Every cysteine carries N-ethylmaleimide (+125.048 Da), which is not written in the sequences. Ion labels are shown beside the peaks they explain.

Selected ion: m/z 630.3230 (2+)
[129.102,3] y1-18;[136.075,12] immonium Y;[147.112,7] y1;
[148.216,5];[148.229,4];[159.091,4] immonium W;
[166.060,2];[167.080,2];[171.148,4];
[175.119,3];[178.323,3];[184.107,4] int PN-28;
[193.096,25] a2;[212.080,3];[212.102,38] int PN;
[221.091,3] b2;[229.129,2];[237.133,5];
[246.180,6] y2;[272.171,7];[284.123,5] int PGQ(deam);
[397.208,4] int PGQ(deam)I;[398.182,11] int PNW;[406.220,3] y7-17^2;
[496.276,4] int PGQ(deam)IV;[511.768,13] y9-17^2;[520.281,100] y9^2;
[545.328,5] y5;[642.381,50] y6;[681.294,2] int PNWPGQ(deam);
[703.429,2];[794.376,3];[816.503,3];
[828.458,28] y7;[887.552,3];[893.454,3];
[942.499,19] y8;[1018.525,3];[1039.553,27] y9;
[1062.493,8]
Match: GYPNWPGQ(deam)IVK (0.95)
Modifications: deamidation on Q8 | Molecular formula: C60H86N14O16 | Monoisotopic mass: 1258.6346 Da | Precursor error: -2.5 ppm | Share of listed intensity explained: 85% | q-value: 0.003 | Observed mass: 1258.631 Da | Order taken from the database: G1-Y2, G7-I9

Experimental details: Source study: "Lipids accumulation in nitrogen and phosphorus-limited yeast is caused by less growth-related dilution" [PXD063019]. Organisms in this study: Yarrowia lipolytica and Rhodotorula toruloides. Recorded for this sample: strain: IFO0880; material: cells; method: label-free data-dependent acquisition, Orbitrap Fusion Lumos. The proteins underwent trypsin digestion. Precursor fragmentation: HCD.